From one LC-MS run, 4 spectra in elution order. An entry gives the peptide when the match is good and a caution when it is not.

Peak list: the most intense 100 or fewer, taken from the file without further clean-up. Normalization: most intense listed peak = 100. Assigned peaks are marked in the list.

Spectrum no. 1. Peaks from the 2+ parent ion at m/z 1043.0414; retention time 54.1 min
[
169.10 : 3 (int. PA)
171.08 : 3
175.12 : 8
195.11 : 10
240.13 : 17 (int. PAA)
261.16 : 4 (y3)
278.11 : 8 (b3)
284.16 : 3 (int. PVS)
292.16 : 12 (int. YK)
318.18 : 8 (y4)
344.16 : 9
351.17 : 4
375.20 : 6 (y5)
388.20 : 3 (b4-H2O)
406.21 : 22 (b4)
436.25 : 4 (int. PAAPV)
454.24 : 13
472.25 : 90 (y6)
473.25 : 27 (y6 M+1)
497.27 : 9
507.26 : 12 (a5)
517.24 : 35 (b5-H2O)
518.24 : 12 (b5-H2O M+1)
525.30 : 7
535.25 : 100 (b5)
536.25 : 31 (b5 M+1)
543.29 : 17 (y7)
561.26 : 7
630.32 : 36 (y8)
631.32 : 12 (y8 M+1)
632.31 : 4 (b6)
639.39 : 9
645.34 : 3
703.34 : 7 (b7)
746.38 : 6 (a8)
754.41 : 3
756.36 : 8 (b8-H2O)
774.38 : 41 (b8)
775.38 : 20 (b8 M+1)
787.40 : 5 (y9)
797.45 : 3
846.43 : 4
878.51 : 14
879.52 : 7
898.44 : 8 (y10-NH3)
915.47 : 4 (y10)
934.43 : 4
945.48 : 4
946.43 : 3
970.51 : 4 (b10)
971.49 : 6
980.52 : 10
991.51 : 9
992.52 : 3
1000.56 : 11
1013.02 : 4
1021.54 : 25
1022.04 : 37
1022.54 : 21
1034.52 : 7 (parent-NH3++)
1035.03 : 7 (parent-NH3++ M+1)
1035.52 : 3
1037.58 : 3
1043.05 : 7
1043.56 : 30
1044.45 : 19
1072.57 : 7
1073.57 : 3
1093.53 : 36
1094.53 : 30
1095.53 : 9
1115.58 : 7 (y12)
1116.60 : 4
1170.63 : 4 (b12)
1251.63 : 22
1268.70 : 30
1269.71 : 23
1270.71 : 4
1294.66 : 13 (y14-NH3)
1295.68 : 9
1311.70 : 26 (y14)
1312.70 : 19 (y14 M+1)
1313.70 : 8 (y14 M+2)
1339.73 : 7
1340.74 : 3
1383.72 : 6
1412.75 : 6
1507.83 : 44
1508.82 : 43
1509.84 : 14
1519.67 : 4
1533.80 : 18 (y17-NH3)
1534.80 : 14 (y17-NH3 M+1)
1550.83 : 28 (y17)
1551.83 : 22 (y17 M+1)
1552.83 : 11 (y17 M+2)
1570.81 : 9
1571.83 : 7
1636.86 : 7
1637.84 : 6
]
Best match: GGYKEPAAPVSIQR(cit)SAPGGGGK [50%]; alternatively GGYKEPAAPVSIQ(deam)RSAPGGGGK [45%]

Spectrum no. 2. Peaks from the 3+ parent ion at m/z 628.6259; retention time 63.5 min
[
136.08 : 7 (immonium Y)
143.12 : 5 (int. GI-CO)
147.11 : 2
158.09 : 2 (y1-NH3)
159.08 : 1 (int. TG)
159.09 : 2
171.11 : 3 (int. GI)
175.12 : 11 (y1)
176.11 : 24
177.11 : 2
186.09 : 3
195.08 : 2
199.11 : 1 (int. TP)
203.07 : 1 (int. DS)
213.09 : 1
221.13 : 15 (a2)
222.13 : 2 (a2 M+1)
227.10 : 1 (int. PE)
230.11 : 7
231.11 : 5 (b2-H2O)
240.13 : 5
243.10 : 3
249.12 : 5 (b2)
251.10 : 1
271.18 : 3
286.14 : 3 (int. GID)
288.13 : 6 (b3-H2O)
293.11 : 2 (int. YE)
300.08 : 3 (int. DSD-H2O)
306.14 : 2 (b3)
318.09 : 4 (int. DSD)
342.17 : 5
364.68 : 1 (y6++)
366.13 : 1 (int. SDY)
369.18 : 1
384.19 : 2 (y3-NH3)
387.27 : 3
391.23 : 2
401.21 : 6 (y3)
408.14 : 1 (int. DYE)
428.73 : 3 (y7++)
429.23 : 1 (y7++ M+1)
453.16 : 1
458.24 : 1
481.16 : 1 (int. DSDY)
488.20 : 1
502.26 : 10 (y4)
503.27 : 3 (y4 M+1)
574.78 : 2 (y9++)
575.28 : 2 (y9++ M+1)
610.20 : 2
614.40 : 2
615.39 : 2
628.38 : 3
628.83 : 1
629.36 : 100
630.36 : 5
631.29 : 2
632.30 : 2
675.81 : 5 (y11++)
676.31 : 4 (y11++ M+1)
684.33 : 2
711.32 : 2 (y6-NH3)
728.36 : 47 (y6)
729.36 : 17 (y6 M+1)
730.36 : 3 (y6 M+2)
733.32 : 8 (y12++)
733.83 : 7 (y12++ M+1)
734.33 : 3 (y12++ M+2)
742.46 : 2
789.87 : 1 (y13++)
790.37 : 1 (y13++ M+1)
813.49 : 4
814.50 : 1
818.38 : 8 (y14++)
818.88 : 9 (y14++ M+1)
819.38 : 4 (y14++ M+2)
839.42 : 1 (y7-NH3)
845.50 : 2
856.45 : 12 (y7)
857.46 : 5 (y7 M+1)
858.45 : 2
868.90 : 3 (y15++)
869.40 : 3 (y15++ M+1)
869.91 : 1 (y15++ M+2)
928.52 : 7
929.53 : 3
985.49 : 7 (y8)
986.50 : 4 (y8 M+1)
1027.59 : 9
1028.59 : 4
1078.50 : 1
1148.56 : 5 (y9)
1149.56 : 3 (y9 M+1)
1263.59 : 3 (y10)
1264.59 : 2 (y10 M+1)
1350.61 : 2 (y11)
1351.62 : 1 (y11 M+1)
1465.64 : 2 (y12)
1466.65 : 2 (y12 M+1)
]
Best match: FTGIDSDYEKPETPER [99%]
Error: -1.4 ppm | Order taken from the database: P11-E12, P14-E15

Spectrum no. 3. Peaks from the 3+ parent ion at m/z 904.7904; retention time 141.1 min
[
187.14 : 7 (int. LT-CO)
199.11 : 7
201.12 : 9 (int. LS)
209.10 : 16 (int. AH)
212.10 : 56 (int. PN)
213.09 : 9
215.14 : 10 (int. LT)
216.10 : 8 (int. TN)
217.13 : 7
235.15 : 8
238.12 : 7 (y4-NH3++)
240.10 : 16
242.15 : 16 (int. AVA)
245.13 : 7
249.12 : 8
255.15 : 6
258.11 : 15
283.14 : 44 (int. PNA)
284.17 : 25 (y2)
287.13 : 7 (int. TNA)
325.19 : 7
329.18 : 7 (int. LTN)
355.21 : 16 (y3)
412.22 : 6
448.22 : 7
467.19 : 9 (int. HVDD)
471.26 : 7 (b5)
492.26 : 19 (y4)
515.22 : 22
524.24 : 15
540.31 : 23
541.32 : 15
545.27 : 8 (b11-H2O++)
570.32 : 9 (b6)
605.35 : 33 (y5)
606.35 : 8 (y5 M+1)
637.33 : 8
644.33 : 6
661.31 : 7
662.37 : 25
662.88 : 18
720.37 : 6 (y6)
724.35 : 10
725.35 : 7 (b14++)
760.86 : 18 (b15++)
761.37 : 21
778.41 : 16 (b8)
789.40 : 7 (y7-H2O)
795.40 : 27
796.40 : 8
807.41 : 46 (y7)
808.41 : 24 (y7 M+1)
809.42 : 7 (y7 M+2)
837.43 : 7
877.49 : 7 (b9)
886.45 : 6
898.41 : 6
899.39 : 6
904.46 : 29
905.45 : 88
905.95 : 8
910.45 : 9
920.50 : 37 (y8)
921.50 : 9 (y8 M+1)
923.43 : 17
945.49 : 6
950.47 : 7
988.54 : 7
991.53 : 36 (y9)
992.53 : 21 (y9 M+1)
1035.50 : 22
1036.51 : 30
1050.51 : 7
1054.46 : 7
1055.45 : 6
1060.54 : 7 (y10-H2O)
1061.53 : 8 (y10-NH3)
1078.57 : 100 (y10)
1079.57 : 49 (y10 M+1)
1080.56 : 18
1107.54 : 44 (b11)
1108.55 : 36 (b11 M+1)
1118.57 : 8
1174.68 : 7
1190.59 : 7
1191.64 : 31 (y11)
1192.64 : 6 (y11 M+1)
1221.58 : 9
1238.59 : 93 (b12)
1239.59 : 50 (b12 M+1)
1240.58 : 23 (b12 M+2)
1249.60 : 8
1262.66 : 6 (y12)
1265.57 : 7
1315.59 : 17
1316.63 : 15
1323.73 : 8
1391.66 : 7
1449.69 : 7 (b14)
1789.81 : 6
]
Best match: ALTNAVAHVDDMPNALSALSDLHAHK isolated at M+1 [90%]
Order taken from the database: A1-A5, A7-H8, P13-N14, H25-K26

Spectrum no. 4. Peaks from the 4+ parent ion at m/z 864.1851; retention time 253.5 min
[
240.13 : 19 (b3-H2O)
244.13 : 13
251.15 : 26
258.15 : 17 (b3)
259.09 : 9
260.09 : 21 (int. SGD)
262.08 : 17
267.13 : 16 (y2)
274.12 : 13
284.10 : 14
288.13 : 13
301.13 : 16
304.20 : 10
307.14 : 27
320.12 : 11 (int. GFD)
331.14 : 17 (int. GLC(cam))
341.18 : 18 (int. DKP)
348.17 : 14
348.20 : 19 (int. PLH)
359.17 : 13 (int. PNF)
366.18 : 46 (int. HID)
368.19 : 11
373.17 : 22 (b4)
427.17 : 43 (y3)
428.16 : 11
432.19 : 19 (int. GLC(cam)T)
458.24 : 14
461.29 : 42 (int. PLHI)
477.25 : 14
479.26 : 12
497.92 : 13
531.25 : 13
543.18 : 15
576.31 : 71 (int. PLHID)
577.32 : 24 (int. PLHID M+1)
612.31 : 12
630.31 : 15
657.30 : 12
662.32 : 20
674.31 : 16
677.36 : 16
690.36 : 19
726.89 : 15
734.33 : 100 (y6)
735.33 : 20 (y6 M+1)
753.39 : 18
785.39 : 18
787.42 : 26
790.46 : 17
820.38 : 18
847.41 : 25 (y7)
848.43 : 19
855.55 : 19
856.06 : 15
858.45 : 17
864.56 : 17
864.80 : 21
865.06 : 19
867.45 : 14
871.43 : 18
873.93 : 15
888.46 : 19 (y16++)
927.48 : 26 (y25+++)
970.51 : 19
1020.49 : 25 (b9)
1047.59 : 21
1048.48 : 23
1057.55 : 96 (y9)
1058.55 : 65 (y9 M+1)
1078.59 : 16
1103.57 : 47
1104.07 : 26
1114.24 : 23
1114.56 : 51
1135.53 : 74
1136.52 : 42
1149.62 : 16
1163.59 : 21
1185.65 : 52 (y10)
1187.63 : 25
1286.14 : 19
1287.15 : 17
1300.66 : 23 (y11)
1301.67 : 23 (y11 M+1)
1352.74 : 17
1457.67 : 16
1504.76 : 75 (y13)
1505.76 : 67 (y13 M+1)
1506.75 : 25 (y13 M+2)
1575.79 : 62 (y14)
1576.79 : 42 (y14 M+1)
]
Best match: LSGDWNPLHIDPNFASLAGFDKPILHGLC(cam)TF isolated at M+1 [85%]
Order taken from the database: L1-G3, W5-N6, P7-H9, I10-A15, S16-L17, G19-F20, P23-I24, H26-L28, T30-F31

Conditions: The sample was sourced from Homo sapiens. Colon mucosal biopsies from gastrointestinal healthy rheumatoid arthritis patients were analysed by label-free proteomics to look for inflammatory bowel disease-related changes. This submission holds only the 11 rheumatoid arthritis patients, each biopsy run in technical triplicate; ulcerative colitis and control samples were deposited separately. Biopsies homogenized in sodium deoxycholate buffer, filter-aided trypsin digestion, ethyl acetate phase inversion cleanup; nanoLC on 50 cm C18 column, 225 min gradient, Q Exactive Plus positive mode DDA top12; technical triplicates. Sample conditions: material: colon mucosa biopsy; clinical group: rheumatoid arthritis, gastrointestinal healthy; method: label-free LC-MS/MS, Q Exactive Plus, positive DDA. Note that fragmentation was by HCD.